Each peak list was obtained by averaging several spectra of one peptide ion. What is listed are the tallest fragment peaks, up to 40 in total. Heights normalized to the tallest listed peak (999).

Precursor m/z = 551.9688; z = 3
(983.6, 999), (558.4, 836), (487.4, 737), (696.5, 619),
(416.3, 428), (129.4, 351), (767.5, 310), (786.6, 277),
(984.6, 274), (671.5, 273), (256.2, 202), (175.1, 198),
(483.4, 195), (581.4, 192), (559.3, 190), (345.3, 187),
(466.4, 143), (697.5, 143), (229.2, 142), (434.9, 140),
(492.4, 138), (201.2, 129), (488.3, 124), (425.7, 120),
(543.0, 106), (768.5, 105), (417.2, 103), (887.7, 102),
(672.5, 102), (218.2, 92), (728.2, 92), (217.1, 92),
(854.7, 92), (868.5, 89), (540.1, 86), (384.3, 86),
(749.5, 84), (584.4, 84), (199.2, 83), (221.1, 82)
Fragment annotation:
- y1, 175.1
- y2-NH3, 229.2
- b2, 256.2
- y3, 345.3
- b7^2+, 384.3
- y4, 416.3
- y4 iso1, 417.2
- b8^2+, 434.9
- b4, 466.4
- b9-H2O^2+, 483.4
- y5, 487.4
- y5 iso1, 488.3
- b9^2+, 492.4
- y6, 558.4
- y6 iso1, 559.3
- b5, 581.4
- b11^2+, 584.4
- y7, 671.5
- y7 iso1, 672.5
- b6, 696.5
- b6 iso1, 697.5
- y15^2+ or b7-H2O, 749.5
- b7, 767.5
- b7 iso1, 768.5
- y8, 786.6
- b8, 868.5
- y9, 887.7
- b9, 983.6
- b9 iso1, 984.6
Sequence: RVPLDDATDLAAAVAR (secure, 99%)
Chemical formula: C70H120N22O24 | Matched intensity: 85% | Backbone bonds with an ion: 12 of 15 | Order not fixed by the main ion series: R1-V2, P3-L4, V14-A15

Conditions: The sample under study is from Zea mays. Fragmentation technique: HCD. Fragment tolerance: 0.5 m/z.